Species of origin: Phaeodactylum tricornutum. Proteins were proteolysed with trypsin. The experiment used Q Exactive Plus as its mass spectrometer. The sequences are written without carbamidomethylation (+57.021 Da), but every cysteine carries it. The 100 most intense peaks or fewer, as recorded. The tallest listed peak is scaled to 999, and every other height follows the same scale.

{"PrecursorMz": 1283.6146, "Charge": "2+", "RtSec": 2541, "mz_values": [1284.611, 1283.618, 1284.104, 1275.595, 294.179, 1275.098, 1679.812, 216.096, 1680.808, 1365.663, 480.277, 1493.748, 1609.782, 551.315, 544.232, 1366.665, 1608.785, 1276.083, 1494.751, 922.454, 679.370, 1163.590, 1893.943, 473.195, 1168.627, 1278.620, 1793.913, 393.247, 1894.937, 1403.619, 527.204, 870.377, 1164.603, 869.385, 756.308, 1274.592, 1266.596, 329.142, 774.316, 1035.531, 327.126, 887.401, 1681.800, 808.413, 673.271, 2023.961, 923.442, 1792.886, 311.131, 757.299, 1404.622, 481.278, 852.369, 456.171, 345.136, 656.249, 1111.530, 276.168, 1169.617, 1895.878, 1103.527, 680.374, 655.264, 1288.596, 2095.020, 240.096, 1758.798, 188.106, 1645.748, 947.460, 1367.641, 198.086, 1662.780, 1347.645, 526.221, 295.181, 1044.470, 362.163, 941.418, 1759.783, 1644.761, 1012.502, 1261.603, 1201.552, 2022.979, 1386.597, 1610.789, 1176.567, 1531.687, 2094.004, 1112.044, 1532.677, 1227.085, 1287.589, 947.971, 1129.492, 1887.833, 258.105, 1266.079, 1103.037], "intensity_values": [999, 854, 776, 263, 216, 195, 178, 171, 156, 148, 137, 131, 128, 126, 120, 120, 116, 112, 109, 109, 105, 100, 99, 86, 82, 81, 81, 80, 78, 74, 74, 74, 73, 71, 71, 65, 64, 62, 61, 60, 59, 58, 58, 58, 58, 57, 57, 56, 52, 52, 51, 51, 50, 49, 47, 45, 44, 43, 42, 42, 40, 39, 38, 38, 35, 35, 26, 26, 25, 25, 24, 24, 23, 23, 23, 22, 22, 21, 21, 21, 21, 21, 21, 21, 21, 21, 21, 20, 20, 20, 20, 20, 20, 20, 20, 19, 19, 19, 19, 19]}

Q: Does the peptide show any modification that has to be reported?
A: None to report.

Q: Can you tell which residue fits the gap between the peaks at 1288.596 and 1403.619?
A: Observed 115.023, residue mass 115.027, matched to aspartate (D).

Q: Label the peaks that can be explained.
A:
  294.18 y2
  393.25 y3
  480.28 y4
  551.32 y5
  679.37 y6
  808.41 y7
  922.45 y8
  1035.53 y9
  1163.59 y10
  1278.62 y11
  1365.66 y12
  1493.75 y13
  1608.79 y14
  1679.81 y15
  1792.89 y16
  1893.94 y17
  947.46 y17++
  2022.98 y18
  2094.00 y19
  1111.53 y20++
  216.10 b2
  345.14 b3
  473.20 b4
  544.23 b5
  673.27 b6
  774.32 b7
  887.40 b8
  1201.55 b11
  1288.60 b12
  1403.62 b13
  1531.69 b14
  1644.76 b15
  1758.80 b16
  1887.83 b17
  276.17 y2-H2O
  1261.60 y11-NH3
  1347.65 y12-H2O
  1662.78 y15-NH3
  1103.04 y20-NH3++
  198.09 b2-H2O
  327.13 b3-H2O
  456.17 b4-NH3
  526.22 b5-H2O
  527.20 b5-NH3
  655.26 b6-H2O
  656.25 b6-NH3
  756.31 b7-H2O
  757.30 b7-NH3
  869.39 b8-H2O
  870.38 b8-NH3
  941.42 b9-NH3
  1386.60 b13-NH3
  1274.59 parent-H2O++
  1275.10 parent-NH3++
  240.10 EQ-H2O internal
  258.11 EQ internal
  311.13 EQA-H2O internal
  329.14 EQA internal
  295.18 y2 M+1
  481.28 y4 M+1
  680.37 y6 M+1
  1164.60 y10 M+1
  1275.60 parent-NH3++ M+1
  1366.67 y12 M+1
  1404.62 b13 M+1
  1494.75 y13 M+1
  1532.68 b14 M+1
  1609.78 y14 M+1
  1610.79 y14 M+2
  1680.81 y15 M+1
  1681.80 y15 M+2
  1894.94 y17 M+1
  2095.02 y19 M+1

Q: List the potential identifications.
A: {"NTEQAETLADKSDQLNEQASVFK": "99%"}